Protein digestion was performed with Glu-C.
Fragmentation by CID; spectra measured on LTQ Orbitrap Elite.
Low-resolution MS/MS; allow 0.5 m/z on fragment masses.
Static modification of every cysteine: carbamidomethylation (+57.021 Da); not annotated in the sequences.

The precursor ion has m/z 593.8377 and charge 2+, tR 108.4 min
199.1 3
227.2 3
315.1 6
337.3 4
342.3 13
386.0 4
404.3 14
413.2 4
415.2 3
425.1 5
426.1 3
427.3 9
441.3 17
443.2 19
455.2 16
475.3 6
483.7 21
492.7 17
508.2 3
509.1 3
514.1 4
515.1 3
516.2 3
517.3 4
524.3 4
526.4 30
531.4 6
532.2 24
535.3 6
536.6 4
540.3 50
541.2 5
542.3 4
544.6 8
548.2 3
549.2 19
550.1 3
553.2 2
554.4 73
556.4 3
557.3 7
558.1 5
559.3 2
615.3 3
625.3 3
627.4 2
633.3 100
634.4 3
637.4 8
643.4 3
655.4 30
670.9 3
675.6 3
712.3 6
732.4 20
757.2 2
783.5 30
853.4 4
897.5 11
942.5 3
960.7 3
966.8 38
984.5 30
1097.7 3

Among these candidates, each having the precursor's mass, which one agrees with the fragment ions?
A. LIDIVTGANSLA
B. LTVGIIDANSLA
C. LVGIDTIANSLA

LIDIVTGANSLA, labeled A. The counts of b and y ions that match are 16 for A, 7 for B and 7 for C.

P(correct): 99%
Fragment annotation:
404.3	y4
475.3	y5
532.2	y6
633.3	y7
732.4	y8
227.2	b2
342.3	b3
455.2	b4
554.4	b5
655.4	b6
712.3	b7
783.5	b8
897.5	b9
984.5	b10
1097.7	b11
615.3	y7-H2O
942.5	y10-H2O
637.4	b6-H2O
199.1	a2
427.3	a4
526.4	a5
627.4	a6
634.4	y7 isotope